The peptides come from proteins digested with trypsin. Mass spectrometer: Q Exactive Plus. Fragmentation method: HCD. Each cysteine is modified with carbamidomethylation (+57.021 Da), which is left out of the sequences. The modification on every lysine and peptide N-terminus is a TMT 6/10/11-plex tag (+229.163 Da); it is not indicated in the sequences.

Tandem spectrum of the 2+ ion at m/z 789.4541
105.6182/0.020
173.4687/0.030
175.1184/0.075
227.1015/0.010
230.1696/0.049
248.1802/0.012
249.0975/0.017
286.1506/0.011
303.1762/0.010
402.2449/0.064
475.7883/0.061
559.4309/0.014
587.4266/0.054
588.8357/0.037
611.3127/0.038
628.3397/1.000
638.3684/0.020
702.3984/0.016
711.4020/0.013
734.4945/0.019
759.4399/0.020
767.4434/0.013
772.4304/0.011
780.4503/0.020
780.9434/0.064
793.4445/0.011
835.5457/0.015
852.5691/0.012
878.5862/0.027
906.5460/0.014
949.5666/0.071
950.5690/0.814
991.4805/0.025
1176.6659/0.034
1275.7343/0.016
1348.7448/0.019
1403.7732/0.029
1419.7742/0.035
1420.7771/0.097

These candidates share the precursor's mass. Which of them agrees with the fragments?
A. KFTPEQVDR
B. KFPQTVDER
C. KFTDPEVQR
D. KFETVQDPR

C, sequence KFTDPEVQR. Matched b and y ions per candidate: 7 for A, 6 for B, 15 for C and 6 for D.

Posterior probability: 0.99
Annotation: 175.1184 = y1, 227.1015 = internal PE, 230.1696 = whole tag, 286.1506 = y2-NH3, 303.1762 = y2, 402.2449 = y3, 475.7883 = b4++, 559.4309 = a1, 587.4266 = b1, 588.8357 = b6++, 611.3127 = y5-NH3, 628.3397 = y5, 638.3684 = b7++, 702.3984 = b8++, 734.4945 = b2, 780.4503 = parent-H2O++, 780.9434 = parent-NH3++, 835.5457 = b3, 950.5690 = b4, 991.4805 = y8, 1176.6659 = b6, 1275.7343 = b7